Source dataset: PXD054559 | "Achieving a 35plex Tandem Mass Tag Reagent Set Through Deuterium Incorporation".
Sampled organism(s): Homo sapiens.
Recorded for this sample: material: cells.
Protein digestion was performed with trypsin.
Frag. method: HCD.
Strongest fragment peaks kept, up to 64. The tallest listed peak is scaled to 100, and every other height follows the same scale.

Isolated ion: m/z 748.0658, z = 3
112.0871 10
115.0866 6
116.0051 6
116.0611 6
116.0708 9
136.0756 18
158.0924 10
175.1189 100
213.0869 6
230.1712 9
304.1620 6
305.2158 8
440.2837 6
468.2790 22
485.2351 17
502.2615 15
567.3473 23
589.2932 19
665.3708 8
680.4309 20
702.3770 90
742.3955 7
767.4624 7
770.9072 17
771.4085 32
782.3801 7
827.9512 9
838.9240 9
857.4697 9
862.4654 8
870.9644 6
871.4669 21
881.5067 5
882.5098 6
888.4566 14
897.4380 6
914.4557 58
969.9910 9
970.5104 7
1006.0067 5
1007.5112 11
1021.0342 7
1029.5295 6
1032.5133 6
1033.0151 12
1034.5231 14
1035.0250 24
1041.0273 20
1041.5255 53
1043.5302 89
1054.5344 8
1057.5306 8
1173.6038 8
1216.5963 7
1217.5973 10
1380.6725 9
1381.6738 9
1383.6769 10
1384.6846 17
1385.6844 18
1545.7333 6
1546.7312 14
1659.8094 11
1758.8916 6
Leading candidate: (+304.21)-YVLSNQYRPDISPTER
Confidence: 99%
Alternatives: none close
Modifications: a TMTpro tag on the N-terminus
Cleavages seen: 11 of 15
Species: Homo sapiens
Peaks accounted for:
175.1189  y1
304.1620  y2
502.2615  y4
589.2932  y5
702.3770  y6
914.4557  y8
468.2790  b1
567.3473  b2
680.4309  b3
767.4624  b4
881.5067  b5
770.9072  b10²⁺
870.9644  b12²⁺
158.0924  y1-NH3
485.2351  y4-NH3
897.4380  y8-NH3
1216.5963  y10-NH3
1545.7333  y13-NH3
440.2837  a1
742.3955  prec-NH3³⁺
213.0869  internal PD
112.0871  immonium R-NH3
136.0756  immonium Y
305.2158  intact tag
882.5098  b5+i
1217.5973  y10-NH3+i